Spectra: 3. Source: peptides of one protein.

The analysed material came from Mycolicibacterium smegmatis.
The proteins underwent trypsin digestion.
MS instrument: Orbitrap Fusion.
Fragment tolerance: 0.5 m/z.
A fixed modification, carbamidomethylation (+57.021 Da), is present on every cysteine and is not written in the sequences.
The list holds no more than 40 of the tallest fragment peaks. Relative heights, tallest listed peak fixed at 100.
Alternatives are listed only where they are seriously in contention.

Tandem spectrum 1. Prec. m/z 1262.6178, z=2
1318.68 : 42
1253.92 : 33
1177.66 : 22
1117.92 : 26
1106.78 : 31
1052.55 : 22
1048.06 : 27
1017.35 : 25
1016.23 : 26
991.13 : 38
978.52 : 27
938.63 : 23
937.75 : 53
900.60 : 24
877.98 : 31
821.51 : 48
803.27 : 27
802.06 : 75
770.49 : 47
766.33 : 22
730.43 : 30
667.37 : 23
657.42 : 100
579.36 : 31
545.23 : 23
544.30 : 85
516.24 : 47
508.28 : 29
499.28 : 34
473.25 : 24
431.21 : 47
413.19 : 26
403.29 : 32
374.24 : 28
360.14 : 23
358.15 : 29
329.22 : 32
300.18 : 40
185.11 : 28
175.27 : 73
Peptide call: ALDMLLILHADHEQNCSTSTVR
Estimated probability: 99%
Explained peaks: 175.27: y1, 185.11: b2, 300.18: b3, 358.15: y3-NH3, 413.19: b4-H2O, 431.21: b4, 544.30: b5, 545.23: b5 isotope, 657.42: b6, 770.49: b7, 821.51: y14++, 877.98: y15++, 991.13: y17++, 1052.55: y9, 1253.92: parent-H2O++, 1318.68: y11

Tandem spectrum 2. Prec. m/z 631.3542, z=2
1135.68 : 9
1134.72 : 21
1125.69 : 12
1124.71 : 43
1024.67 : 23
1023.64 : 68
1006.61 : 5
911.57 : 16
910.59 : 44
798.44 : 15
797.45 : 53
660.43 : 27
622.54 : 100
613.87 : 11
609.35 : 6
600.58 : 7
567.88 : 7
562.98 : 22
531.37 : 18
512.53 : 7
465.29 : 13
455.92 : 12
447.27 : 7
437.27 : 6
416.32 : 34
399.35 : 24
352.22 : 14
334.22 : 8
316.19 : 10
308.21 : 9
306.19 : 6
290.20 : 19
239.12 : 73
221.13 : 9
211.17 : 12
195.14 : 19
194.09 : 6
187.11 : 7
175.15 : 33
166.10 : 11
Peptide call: HTLLHEDLKR
Estimated probability: 99%
Explained peaks: 175.15: y1, 211.17: a2, 221.13: b2-H2O, 239.12: b2, 334.22: b3-H2O, 352.22: b3, 399.35: y3-NH3 or y6++, 416.32: y3, 437.27: a4, 447.27: b4-H2O, 455.92: y7++, 465.29: b4, 512.53: y8++, 531.37: y4, 562.98: y9++, 622.54: parent-H2O++, 660.43: y5, 797.45: y6, 798.44: y6 isotope, 910.59: y7, 911.57: y7 isotope, 1006.61: y8-NH3, 1023.64: y8, 1024.67: y8 isotope, 1124.71: y9, 1125.69: y9 isotope

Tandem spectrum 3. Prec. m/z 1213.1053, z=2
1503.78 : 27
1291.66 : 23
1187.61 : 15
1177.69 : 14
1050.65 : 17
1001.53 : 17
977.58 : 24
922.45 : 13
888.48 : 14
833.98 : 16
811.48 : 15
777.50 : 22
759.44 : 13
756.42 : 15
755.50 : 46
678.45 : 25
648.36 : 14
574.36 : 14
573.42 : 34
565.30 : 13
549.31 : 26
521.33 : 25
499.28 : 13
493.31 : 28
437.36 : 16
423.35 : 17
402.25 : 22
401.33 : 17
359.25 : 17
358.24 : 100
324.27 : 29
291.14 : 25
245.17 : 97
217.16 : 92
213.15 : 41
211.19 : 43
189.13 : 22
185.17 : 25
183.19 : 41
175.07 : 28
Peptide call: SEGQPFLYPDNSLSLVENFLR
Estimated probability: 99%
Explained peaks: 175.07: y1, 189.13: a2, 217.16: b2, 402.25: b4, 499.28: b5, 549.31: y4, 678.45: y5, 759.44: b7, 777.50: y6, 833.98: y14++, 922.45: b8, 977.58: y8, 1001.53: b9-H2O, 1177.69: y10, 1291.66: y11, 1503.78: y13

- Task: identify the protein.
  Citrate synthase (gltA, A0R417).

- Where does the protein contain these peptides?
  HTLLHEDLKR (117-126), SEGQPFLYPDNSLSLVENFLR (186-206), ALDMLLILHADHEQNCSTSTVR (225-246).

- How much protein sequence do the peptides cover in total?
  53/434 residues (12%).